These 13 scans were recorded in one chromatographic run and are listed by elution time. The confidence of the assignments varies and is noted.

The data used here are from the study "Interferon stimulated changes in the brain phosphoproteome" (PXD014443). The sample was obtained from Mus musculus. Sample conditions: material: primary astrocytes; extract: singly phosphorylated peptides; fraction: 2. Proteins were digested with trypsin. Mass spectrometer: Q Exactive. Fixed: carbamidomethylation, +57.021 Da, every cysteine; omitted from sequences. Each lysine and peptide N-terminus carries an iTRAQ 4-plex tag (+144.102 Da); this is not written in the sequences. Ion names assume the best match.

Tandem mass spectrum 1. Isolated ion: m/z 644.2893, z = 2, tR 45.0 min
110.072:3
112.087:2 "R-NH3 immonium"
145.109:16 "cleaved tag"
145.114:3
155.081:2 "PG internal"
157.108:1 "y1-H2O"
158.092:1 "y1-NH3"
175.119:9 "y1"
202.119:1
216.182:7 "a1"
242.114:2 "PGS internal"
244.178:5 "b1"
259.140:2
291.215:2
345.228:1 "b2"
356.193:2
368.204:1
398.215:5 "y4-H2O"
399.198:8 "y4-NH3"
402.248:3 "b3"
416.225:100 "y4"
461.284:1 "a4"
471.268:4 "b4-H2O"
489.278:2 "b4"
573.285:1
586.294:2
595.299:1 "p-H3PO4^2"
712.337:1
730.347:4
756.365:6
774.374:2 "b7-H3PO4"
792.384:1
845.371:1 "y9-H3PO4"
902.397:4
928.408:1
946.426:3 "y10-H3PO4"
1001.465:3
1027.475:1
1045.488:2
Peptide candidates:
#1 VTGSTS(+79.97)DPGSR (confidence 50%)
#2 VTGST(+79.97)SDPGSR (confidence 35%)
#3 VTGS(+79.97)TSDPGSR (confidence 10%)

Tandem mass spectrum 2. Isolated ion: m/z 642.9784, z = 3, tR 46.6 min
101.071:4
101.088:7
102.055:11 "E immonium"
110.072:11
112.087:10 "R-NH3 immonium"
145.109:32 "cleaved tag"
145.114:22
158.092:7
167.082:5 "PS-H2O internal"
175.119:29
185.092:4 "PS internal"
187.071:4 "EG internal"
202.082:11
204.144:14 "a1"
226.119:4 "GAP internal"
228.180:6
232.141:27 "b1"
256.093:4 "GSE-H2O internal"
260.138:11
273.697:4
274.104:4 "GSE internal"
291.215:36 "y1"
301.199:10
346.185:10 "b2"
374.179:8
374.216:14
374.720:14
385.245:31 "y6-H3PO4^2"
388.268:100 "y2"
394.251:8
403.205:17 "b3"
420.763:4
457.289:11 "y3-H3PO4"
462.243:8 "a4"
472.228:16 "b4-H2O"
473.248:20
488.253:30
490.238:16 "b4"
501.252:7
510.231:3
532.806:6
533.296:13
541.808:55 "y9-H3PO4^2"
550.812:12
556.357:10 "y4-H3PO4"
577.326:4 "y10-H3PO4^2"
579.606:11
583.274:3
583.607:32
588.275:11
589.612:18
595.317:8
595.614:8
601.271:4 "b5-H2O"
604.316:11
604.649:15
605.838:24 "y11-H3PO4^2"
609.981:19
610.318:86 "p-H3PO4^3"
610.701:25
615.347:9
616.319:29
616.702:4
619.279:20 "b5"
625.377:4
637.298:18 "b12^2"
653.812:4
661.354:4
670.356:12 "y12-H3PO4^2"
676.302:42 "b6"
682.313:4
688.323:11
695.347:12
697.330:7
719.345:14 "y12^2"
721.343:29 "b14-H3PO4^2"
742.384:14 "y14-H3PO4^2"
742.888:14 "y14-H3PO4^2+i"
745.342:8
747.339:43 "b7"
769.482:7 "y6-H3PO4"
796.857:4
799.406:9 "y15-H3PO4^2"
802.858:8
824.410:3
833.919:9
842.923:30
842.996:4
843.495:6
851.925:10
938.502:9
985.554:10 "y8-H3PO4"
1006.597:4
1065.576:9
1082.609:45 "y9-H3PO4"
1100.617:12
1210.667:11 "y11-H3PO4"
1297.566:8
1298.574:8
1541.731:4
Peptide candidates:
#1 SNGSEGAPSEGRVS(+79.97)PK (confidence 99%)
Monoisotopic mass: 1925.9088 Da; Intensity explained: 56%; Cleavages seen: 10 of 15

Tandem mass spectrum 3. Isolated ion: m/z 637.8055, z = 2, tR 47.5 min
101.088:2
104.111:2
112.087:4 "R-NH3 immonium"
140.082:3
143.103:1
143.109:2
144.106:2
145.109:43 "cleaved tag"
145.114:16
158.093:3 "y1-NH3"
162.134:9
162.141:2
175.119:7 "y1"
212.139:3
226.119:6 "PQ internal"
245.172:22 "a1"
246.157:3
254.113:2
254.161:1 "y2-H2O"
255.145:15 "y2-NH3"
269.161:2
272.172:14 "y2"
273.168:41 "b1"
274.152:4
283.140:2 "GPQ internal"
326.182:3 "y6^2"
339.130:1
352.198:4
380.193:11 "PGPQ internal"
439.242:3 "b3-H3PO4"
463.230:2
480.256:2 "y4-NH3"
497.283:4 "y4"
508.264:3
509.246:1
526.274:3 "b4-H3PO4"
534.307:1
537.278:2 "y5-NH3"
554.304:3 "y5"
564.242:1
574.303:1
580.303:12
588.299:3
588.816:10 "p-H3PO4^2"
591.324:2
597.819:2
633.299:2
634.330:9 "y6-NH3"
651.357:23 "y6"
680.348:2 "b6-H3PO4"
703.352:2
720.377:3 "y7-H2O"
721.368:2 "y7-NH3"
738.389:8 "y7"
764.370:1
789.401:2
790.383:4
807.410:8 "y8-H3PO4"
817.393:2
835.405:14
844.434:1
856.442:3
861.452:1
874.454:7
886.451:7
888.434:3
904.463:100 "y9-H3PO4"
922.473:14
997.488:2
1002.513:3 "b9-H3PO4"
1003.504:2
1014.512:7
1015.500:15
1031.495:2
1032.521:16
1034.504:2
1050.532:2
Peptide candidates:
#1 QPS(+79.97)SPGPQPR (confidence 95%)
Monoisotopic mass: 1273.5938 Da; Intensity explained: 64%; Cleavages seen: 7 of 9

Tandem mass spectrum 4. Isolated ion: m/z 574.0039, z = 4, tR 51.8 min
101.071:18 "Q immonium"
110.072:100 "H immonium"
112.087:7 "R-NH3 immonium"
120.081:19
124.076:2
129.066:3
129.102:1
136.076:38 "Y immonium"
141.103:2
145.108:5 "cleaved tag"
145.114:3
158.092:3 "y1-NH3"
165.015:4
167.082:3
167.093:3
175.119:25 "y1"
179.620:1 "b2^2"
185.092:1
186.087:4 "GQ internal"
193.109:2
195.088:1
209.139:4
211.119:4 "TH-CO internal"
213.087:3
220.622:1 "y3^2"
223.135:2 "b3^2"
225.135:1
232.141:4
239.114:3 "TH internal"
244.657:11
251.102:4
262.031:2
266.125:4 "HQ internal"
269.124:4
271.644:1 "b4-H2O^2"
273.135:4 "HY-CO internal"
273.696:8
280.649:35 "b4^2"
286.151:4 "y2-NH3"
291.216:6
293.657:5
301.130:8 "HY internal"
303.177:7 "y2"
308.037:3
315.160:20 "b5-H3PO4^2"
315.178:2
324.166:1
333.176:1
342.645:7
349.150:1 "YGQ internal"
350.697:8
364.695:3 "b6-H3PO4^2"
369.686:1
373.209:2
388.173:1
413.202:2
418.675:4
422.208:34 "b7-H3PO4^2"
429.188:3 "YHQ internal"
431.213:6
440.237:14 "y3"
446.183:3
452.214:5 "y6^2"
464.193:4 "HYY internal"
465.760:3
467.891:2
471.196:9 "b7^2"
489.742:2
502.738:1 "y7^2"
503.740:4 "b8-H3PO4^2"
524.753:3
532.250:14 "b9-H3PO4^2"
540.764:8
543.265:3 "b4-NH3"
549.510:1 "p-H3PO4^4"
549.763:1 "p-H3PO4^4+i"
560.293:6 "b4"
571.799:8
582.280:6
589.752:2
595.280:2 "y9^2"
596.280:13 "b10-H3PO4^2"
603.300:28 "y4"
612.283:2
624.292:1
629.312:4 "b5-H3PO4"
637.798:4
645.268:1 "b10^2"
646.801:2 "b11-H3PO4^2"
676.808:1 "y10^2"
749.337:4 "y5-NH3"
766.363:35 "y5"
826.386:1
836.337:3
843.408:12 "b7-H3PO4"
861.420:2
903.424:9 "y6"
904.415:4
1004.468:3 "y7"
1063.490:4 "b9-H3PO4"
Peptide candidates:
#1 GRSDS(+79.97)VDYGQTHYYHQR (confidence 99%)
Monoisotopic mass: 2291.9831 Da; Intensity explained: 74%; Cleavages seen: 12 of 16

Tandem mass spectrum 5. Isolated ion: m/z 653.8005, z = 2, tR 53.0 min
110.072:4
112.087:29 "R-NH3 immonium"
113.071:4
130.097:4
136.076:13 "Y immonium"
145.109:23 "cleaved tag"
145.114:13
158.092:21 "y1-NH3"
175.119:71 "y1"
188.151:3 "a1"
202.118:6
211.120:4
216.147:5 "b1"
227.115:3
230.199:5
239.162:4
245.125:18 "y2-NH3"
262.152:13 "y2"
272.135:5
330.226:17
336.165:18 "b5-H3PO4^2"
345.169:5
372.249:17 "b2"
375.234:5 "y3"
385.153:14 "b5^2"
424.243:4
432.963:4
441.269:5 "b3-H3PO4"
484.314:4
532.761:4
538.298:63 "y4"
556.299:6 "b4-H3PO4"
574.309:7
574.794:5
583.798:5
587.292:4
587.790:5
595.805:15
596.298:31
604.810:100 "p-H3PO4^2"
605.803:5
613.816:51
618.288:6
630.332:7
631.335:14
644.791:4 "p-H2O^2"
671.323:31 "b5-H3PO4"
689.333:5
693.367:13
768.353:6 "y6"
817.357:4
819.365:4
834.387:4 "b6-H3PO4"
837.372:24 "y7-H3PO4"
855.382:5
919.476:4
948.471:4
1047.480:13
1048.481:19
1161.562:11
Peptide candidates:
#1 ARS(+79.97)DDYLSR (confidence 99%)
Monoisotopic mass: 1305.5836 Da; Intensity explained: 60%; Cleavages seen: 7 of 8

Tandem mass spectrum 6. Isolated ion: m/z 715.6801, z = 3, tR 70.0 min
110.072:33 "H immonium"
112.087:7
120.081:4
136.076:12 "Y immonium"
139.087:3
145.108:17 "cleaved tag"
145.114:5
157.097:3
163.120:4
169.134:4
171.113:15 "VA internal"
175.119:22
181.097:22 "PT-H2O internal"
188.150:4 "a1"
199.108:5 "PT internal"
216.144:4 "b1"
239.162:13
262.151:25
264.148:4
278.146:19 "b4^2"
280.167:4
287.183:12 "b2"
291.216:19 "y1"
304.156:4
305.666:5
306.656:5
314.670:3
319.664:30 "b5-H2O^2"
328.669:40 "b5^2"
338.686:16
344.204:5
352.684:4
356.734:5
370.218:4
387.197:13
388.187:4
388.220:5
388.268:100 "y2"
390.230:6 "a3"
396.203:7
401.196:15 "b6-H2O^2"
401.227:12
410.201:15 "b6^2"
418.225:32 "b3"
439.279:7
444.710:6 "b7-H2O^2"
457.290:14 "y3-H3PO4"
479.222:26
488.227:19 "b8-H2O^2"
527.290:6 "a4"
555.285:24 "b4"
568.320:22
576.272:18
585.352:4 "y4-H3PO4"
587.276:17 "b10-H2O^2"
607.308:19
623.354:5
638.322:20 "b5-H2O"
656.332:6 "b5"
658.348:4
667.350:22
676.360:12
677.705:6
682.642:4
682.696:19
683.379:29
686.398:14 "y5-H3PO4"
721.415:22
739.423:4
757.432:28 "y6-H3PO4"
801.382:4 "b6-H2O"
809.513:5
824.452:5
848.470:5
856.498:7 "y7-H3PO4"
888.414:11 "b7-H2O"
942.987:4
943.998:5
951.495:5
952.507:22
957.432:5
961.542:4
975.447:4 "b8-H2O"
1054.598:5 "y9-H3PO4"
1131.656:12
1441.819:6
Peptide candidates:
#1 AAMHTYSSPTVATQS(+79.97)PK (confidence 99%)
Monoisotopic mass: 2144.0217 Da; Intensity explained: 55%; Cleavages seen: 8 of 16

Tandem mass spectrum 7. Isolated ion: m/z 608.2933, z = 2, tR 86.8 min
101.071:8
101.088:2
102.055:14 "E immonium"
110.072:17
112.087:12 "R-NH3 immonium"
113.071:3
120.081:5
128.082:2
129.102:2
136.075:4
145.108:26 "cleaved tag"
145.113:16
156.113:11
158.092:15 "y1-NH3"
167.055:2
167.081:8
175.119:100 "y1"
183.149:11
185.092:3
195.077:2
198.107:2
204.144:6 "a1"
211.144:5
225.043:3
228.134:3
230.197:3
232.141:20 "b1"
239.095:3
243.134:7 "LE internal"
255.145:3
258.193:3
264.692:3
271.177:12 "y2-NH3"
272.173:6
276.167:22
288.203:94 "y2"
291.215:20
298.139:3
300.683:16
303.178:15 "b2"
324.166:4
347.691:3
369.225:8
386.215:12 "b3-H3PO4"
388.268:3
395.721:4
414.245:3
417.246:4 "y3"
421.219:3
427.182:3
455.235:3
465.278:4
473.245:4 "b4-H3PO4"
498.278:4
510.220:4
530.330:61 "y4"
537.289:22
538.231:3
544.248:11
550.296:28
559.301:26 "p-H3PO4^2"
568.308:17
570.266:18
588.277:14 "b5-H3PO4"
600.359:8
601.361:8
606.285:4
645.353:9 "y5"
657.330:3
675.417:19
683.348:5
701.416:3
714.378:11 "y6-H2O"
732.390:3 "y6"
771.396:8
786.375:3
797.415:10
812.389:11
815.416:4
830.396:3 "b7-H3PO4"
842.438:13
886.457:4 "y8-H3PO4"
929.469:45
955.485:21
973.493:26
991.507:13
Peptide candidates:
#1 SAT(+79.97)SDLELR (confidence 85%)
#2 SATS(+79.97)DLELR (confidence 15%)
Monoisotopic mass: 1214.5666 Da; Intensity explained: 47%; Cleavages seen: 8 of 8

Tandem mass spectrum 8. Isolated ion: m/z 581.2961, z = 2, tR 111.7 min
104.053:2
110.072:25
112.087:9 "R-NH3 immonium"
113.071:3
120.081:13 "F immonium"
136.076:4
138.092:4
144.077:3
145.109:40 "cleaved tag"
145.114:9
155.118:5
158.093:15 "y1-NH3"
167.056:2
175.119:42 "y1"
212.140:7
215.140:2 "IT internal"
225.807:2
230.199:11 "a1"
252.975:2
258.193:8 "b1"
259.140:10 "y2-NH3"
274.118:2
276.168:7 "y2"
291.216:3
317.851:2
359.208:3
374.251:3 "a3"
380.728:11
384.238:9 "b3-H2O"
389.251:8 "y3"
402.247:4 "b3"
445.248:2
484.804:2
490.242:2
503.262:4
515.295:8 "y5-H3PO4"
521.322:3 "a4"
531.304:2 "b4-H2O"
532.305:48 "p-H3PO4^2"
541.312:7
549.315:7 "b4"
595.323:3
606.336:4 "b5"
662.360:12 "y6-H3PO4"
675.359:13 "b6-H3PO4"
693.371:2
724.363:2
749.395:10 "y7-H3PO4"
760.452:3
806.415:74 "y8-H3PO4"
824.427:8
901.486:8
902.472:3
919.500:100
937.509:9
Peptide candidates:
#1 LGSFGS(+79.97)ITR (confidence 99%)
Monoisotopic mass: 1160.5713 Da; Intensity explained: 60%; Cleavages seen: 7 of 8

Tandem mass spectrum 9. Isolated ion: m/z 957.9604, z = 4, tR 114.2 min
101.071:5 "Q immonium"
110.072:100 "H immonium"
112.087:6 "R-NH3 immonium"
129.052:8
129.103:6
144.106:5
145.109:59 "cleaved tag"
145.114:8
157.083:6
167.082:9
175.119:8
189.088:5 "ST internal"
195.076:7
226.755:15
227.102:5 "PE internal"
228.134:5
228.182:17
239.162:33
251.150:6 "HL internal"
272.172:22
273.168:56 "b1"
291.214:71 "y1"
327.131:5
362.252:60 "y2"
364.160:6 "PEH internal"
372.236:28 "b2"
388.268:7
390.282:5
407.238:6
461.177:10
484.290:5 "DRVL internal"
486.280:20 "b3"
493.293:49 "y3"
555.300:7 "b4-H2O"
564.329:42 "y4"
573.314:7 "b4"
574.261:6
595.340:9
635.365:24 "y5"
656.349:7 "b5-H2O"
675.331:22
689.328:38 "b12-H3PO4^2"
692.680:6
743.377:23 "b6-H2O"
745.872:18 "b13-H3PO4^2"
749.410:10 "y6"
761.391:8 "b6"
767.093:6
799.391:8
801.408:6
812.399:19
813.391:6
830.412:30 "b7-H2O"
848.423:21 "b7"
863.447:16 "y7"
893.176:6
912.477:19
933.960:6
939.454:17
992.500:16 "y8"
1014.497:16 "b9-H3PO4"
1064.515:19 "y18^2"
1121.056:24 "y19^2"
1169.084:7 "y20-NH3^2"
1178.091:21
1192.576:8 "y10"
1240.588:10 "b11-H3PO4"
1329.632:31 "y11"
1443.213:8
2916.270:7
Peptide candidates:
#1 QVNSTSSPS(+79.97)PEHLLAEDRVLDHAEENNAAMAK (confidence 95%)
Monoisotopic mass: 3827.8029 Da; Intensity explained: 71%; Cleavages seen: 18 of 31

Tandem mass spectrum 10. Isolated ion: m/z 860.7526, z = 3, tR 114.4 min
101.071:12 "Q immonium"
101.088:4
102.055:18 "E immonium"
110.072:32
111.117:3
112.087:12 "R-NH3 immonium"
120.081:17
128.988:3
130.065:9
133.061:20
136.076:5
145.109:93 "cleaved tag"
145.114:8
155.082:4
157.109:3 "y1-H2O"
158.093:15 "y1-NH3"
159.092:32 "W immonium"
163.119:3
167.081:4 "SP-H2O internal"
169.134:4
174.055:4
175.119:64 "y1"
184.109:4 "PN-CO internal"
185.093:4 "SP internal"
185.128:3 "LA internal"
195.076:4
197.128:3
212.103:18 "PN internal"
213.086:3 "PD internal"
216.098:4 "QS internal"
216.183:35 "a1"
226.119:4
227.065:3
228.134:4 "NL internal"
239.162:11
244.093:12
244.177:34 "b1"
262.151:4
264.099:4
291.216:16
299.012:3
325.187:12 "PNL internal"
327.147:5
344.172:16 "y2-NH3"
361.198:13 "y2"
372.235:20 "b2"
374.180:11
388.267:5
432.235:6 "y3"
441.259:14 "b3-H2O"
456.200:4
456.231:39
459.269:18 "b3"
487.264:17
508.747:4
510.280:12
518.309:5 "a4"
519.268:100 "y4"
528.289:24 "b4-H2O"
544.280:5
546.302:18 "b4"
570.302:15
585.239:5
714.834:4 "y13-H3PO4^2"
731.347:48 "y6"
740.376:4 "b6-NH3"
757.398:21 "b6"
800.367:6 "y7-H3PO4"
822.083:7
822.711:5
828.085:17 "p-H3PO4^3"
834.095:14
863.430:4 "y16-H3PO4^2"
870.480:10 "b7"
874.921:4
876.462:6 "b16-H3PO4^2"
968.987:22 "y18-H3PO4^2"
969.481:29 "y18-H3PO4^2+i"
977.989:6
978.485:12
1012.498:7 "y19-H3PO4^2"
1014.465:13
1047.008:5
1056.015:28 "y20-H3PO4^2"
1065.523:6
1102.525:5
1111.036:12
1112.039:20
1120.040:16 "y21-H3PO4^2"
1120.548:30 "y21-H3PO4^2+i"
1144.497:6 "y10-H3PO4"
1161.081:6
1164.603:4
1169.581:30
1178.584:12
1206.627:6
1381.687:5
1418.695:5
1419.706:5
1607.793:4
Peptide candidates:
#1 VQSSPNLLAAGRESQS(+79.97)PDSAWR (confidence 98%)
Monoisotopic mass: 2579.2251 Da; Intensity explained: 64%; Cleavages seen: 11 of 21

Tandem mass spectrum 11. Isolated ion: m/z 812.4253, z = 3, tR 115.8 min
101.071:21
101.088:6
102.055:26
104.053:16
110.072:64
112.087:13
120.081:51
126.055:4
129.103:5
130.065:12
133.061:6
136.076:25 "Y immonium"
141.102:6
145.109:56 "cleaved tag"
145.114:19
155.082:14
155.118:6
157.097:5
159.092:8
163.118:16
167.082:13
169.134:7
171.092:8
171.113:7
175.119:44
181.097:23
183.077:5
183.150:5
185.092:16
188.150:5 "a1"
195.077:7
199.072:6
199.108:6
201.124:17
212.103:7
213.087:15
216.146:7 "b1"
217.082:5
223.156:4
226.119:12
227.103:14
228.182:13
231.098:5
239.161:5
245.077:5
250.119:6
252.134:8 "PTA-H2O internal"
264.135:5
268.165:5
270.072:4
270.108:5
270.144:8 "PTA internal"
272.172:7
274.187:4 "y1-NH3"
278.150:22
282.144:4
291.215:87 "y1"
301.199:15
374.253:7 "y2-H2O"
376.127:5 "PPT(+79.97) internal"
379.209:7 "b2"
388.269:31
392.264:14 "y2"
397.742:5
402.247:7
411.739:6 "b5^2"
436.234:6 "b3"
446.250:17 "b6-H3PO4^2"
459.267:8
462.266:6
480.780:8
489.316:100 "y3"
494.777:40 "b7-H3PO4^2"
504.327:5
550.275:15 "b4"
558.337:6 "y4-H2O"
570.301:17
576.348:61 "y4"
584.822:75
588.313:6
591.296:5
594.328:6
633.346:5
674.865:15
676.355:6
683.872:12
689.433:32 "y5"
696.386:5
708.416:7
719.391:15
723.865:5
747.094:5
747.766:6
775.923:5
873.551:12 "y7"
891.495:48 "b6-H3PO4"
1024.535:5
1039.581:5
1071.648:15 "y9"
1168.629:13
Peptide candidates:
#1 AYGNKS(+79.97)PPT(+79.97)PTALLSPTK (confidence 85%)
#2 another sequence or form (confidence 15%)
Monoisotopic mass: 2434.2276 Da; Intensity explained: 39%; Cleavages seen: 12 of 17

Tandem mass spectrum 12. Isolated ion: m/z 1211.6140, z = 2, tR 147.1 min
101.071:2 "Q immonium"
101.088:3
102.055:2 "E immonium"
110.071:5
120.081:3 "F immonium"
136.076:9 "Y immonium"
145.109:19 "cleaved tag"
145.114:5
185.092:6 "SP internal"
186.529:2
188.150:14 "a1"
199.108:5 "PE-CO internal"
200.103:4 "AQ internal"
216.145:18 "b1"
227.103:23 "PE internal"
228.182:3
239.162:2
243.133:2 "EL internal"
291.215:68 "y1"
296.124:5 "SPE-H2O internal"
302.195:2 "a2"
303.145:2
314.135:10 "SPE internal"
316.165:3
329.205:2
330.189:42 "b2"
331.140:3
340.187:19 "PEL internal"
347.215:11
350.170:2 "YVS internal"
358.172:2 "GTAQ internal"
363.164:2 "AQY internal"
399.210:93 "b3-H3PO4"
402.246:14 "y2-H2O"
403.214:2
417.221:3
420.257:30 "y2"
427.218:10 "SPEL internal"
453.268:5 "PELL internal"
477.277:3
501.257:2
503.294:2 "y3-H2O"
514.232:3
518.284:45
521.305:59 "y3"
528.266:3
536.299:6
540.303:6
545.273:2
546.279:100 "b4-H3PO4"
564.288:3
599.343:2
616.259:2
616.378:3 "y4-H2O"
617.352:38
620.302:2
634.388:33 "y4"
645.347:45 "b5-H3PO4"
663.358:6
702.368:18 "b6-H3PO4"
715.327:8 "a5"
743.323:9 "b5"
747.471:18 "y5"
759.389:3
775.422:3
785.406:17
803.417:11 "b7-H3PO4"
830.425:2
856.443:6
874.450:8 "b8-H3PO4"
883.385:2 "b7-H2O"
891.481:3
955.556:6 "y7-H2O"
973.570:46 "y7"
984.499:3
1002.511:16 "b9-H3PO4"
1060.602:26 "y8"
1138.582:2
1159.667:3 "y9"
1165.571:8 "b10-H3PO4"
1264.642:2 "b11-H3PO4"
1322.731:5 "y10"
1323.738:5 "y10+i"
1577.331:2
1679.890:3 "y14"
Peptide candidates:
#1 ANS(+79.97)FVGTAQYVSPELLTEK (confidence 99%)
Monoisotopic mass: 2421.2072 Da; Intensity explained: 80%; Cleavages seen: 12 of 18

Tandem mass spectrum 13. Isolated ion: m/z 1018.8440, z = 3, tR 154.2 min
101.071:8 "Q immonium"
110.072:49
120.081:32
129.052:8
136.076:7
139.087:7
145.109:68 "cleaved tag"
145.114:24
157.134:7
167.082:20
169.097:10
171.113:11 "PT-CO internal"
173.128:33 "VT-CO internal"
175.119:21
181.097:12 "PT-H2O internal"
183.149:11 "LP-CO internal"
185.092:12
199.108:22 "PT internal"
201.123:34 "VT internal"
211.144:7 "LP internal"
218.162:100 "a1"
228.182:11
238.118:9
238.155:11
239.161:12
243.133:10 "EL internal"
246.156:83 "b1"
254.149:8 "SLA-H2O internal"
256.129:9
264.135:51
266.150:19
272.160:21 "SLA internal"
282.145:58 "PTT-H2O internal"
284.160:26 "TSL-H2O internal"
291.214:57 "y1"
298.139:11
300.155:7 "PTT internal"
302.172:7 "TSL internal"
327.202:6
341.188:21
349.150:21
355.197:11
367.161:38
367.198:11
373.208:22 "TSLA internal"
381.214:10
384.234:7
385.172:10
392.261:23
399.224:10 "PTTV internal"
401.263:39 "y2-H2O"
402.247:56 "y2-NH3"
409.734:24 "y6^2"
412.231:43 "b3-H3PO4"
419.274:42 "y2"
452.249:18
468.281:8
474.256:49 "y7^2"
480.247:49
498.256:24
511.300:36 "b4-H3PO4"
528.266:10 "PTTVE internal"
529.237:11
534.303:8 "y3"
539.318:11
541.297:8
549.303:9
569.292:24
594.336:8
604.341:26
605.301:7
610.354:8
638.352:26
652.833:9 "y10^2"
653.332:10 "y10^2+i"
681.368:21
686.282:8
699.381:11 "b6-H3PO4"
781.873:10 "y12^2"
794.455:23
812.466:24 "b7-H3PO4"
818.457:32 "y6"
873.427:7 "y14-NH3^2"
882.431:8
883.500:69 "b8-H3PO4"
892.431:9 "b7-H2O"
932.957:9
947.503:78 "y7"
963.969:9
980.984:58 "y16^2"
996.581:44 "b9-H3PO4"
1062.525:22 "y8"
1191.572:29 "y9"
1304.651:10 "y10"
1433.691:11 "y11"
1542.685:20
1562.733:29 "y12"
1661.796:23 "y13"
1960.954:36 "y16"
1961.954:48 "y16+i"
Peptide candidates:
#1 TPS(+79.97)VTSLALPTTVEELEDEGARDQK (confidence 90%)
#2 TPSVT(+79.97)SLALPTTVEELEDEGARDQK (confidence 5%)
Monoisotopic mass: 3053.5049 Da; Intensity explained: 64%; Cleavages seen: 13 of 24